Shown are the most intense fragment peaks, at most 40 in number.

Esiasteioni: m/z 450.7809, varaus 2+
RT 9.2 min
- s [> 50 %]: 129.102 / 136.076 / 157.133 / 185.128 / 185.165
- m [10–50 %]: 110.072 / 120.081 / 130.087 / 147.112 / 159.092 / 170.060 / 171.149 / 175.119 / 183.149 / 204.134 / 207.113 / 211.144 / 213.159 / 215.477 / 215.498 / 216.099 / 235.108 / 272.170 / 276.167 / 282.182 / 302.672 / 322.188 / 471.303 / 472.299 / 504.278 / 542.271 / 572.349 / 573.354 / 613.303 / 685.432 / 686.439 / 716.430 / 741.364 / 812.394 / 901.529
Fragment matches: y1-H2O 129.10 | y1-NH3 130.09 | y1 147.11 | a2 157.13 | b2 185.13 | y2 204.13 | y6 504.28 | y8 716.43
Rank 1: AIVLTGAAGK (prob. 0.90)
Modifications: none | Monoisotopic mass: 899.5440 Da | Explained intensity: 24% | Backbone bonds with an ion: 4 of 9 | Protein match: Uncharacterized protein (LOC100827794, I1HZH4) | Protein positions: 52-61 | Observed mass: 899.547 Da

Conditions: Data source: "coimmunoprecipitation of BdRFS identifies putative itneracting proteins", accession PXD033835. Species: Brachypodium distachyon. Digested with trypsin. Peptides were fragmented with HCD and the spectra were recorded on Q Exactive HF.